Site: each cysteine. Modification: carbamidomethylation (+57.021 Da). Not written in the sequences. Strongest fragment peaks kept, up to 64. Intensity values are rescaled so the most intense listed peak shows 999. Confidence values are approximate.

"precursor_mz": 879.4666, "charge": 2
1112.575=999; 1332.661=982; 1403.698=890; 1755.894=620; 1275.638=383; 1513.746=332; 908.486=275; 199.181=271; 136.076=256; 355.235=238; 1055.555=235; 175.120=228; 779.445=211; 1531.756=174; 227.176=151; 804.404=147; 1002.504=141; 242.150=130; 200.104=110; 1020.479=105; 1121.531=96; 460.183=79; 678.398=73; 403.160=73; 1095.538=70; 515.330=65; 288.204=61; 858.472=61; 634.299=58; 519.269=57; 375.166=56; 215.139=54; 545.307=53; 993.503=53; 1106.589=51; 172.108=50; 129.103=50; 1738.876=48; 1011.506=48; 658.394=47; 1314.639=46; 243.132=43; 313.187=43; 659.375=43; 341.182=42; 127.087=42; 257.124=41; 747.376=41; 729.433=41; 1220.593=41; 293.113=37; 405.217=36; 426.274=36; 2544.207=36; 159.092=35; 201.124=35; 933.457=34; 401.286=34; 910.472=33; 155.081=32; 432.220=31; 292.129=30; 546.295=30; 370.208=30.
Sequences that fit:
#1 LLQAGYGFETYNLLR [99%]
Bond coverage: 13 of 14 | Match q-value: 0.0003 | From protein: Poly(A) polymerase I (pcnB, A0A7H8UKW4) | Position in protein: 262-276 | Species: Enterobacter cloacae
Labelled peaks:
imm Y	136.08
int QA-CO	172.11
y1	175.12
a2	199.18
int QA	200.10
b2	227.18
int LQ	242.15
int QAG	257.12
y2	288.20
int AGY	292.13
int LQA	313.19
b3	355.24
int LQAG	370.21
y3	401.29
b4	426.27
y4	515.33
y5	678.40
y6	779.45
y7	908.49
y8	1055.56
y9	1112.58
y10	1275.64
y11-H2O	1314.64
y11	1332.66
y12	1403.70
y13-H2O	1513.75
y13	1531.76

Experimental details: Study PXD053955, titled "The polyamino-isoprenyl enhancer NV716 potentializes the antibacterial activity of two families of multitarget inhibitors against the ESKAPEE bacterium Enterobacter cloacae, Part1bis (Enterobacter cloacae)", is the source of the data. The sample under study is from Enterobacter cloacae. Proteins were subjected to digestion with trypsin. Acquired on Q Exactive Plus. Where isotope peaks gave a fragment's charge, it was converted to its singly charged m/z.